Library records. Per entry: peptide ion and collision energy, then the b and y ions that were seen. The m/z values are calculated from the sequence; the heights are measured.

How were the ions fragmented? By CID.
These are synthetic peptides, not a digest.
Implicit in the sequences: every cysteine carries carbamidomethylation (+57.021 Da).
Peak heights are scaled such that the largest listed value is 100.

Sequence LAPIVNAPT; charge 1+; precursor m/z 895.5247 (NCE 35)
282.1812 1 b3
395.2653 2 b4
402.1983 1 y4
494.3337 9 b5
501.2667 5 y5
608.3766 14 b6
679.4138 100 b7
711.4036 54 y7
776.4665 10 b8
782.4407 3 y8

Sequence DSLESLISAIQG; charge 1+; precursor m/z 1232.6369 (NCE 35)
588.3351 1 y6
645.3090 5 b6
758.3931 17 b7
788.4512 2 y8
845.4251 6 b8
916.4622 37 b9
917.4938 2 y9
1029.5463 100 b10
1030.5779 7 y10
1157.6049 25 b11

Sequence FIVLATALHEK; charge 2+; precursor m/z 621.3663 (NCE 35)
261.1598 33 b2
276.1554 7 y2
360.2282 28 b3
385.2138 4 y7++
413.2143 10 y3
441.7558 2 y8++
473.3122 9 b4
491.2900 53 y9++
526.2984 17 y4
544.3494 9 b5
547.8320 5 y10++
597.3355 17 y5
645.3970 3 b6
698.3832 50 y6
716.4341 4 b7
769.4203 60 y7
829.5182 3 b8
882.5043 48 y8
966.5771 100 b9
981.5728 51 y9
1094.6569 5 y10
1095.6198 12 b10

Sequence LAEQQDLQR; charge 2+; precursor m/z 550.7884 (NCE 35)
175.1190 26 y1
185.1284 31 b2
303.1775 59 y2
314.1711 21 b3
330.1772 5 y5++
394.2065 11 y6++
416.2616 49 y3
442.2296 30 b4
458.7278 74 y7++
494.2463 40 y8++
531.2885 93 y4
570.2882 20 b5
659.3471 100 y5
685.3151 21 b6
787.4057 92 y6
798.3992 18 b7
916.4483 72 y7
926.4578 26 b8
987.4854 14 y8

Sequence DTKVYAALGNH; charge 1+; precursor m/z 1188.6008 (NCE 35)
440.2252 17 y4
444.2453 4 b4
511.2623 31 y5
582.2994 27 y6
607.3086 7 b5
678.3457 12 b6
745.3628 49 y7
749.3828 28 b7
844.4312 57 y8
862.4669 89 b8
919.4883 38 b9
972.5261 14 y9
1033.5312 100 b10
1073.5739 98 y10

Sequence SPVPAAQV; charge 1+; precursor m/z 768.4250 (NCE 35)
246.1448 1 y2
317.1819 2 y3
381.2133 1 b4
452.2504 4 b5
485.2718 100 y5
523.2875 17 b6
584.3402 8 y6
651.3461 21 b7

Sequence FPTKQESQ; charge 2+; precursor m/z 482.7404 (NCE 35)
147.0764 6 y1
234.1084 9 y2
245.1284 16 b2
346.1761 3 b3
360.6798 4 y6++
363.1510 2 y3
409.7058 100 b7++
474.2711 51 b4
491.2096 2 y4
602.3297 3 b5
619.3046 8 y5
720.3522 37 y6
731.3723 13 b6
817.4050 9 y7
818.4043 23 b7

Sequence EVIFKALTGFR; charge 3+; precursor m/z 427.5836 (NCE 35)
240.6319 44 y4++
297.1739 11 y5++
379.2088 67 y3
396.7400 56 y7++
470.2742 100 y8++
480.2565 100 y4
526.8162 100 y9++

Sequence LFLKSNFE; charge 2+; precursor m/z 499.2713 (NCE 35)
148.0604 4 y1
261.1598 42 b2
295.1288 7 y2
374.2438 8 b3
409.1718 2 y3
425.7447 5 b7++
442.7292 3 y7++
624.2988 18 y5
703.4138 5 b6
737.3828 100 y6
850.4822 23 b7
884.4512 6 y7

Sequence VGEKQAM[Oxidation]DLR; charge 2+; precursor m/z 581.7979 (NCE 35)
175.1190 2 y1
271.6503 3 b5++
286.1397 2 b3
288.2030 65 y2
403.2299 2 y3
414.2347 3 b4
439.2317 8 y7++
494.7420 3 b9++
503.7529 4 y8++
532.2637 11 y9++
542.2933 8 b5
550.2654 100 y4
613.3304 3 b6
621.3025 10 y5
749.3610 16 y6
760.3658 2 b7
875.3928 62 b8
877.4560 4 y7
988.4768 3 b9

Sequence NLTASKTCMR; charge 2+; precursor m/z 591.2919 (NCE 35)
175.1190 2 y1
228.1343 22 b2
329.1819 9 b3
391.6860 7 y6++
400.2191 4 b4
427.2046 11 y7++
466.1901 11 y3
477.7284 100 y8++
487.2511 7 b5
534.2704 31 y9++
567.2378 60 y4
615.3461 4 b6
695.3327 24 y5
716.3937 5 b7
782.3647 69 y6
853.4019 71 y7
954.4495 78 y8
1007.4648 4 b9

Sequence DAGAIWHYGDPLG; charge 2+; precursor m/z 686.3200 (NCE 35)
244.0928 10 b3
286.1761 23 y3
315.1299 24 b4
401.2031 5 y4
428.2140 20 b5
458.2245 2 y5
529.2587 2 y9++
543.7356 2 b10++
564.7773 2 y10++
592.2620 27 b11++
593.2880 14 y11++
614.2933 16 b6
621.2878 11 y6
628.8066 10 y12++
648.8040 100 b12++
751.3522 7 b7
758.3468 18 y7
914.4155 6 b8
944.4261 66 y8
971.4370 9 b9
1057.5101 29 y9
1086.4640 62 b10
1128.5472 3 y10
1183.5167 3 b11
1185.5687 2 y11